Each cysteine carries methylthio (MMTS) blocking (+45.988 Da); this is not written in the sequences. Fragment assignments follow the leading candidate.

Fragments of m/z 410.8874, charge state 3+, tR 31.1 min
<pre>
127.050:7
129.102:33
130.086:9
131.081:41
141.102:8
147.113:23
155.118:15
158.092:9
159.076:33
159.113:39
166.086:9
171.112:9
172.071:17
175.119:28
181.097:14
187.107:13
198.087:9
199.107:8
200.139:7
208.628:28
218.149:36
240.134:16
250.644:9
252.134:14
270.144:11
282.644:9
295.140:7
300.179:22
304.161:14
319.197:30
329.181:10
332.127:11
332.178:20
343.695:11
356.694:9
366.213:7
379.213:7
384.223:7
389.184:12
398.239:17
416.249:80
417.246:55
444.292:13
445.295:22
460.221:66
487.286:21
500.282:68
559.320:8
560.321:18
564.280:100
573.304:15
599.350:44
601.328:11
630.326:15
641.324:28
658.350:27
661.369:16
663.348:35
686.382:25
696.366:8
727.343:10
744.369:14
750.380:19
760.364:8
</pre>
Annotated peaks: {"147.113": "y1", "218.149": "y2", "319.197": "y3", "416.249": "y4", "208.628": "y4²⁺", "487.286": "y5", "601.328": "y6", "658.350": "y7", "389.184": "b3", "460.221": "b4", "573.304": "b5", "630.326": "b6", "744.369": "b7", "129.102": "y1-H2O", "130.086": "y1-NH3", "200.139": "y2-H2O", "398.239": "y4-H2O", "641.324": "y7-NH3", "727.343": "b7-NH3", "252.134": "int. APT-H2O", "270.144": "int. APT", "332.127": "int. MEA"}
Hits: {"KMEALGNAPTAK": 0.99}
Modified residues: none; Elemental formula: C52H91N15O17S; Monoisotopic mass: 1229.6438 Da; Mass error: -2.8 ppm; Explained intensity: 38%; Cleavages seen: 9 of 11; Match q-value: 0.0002; Order not shown by the fragments: K1-E3

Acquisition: Origin (species): Marchantia polymorpha. Digested with trypsin. Fragmentation was carried out by HCD, with Orbitrap Exploris 480 as the instrument.